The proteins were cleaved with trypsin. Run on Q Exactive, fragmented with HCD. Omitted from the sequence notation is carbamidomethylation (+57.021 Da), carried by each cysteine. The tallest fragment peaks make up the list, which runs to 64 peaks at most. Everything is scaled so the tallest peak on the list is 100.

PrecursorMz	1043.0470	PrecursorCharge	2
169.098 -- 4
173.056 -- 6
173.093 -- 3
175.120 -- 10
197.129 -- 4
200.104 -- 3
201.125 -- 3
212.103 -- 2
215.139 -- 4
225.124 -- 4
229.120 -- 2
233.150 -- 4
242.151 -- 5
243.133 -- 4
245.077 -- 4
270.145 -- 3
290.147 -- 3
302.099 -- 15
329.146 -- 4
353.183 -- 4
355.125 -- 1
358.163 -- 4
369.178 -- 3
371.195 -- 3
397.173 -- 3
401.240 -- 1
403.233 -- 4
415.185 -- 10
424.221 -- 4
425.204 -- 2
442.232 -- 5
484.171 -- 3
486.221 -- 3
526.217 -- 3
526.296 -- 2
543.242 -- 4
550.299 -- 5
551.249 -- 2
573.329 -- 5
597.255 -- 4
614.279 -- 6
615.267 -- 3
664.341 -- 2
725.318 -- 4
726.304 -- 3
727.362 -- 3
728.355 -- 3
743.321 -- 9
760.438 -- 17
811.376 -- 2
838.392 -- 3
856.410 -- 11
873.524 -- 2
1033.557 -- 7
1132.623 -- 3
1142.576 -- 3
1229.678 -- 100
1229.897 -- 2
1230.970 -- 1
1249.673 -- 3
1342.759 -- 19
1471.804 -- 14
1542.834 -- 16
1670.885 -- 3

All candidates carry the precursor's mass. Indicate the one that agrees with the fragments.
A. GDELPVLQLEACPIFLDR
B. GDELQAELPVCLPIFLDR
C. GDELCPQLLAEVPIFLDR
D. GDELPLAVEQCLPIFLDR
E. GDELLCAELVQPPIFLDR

(B)
Match counts for b and y ions: 9 for A, 20 for B, 9 for C, 11 for D and 9 for E.

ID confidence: confident
What each peak is:
- b2+, 173.056
- y1+, 175.120
- internal PV, 197.129
- internal QA, 200.104
- internal LD-CO, 201.125
- internal EL-CO, 215.139
- internal EL-H2O, 225.124
- internal LD, 229.120
- internal LQ, 242.151
- internal EL, 243.133
- internal DE, 245.077
- y2+, 290.147
- b3+, 302.099
- internal QAE, 329.146
- internal ELQ-H2O, 353.183
- internal DEL, 358.163
- internal ELQ, 371.195
- b4-H2O+, 397.173
- y3+, 403.233
- b4+, 415.185
- internal ELQA, 442.232
- internal DELQ, 486.221
- b5-NH3+, 526.217
- b5+, 543.242
- y4+, 550.299
- b6-NH3+, 597.255
- b6+, 614.279
- b7-H2O+, 725.318
- b7-NH3+, 726.304
- b7+, 743.321
- y6+, 760.438
- b8-H2O+, 838.392
- b8+, 856.410
- y7+, 873.524
- y8+, 1033.557
- y9+, 1132.623
- y10+, 1229.678
- y11+, 1342.759
- y12+, 1471.804
- y13+, 1542.834
- y14+, 1670.885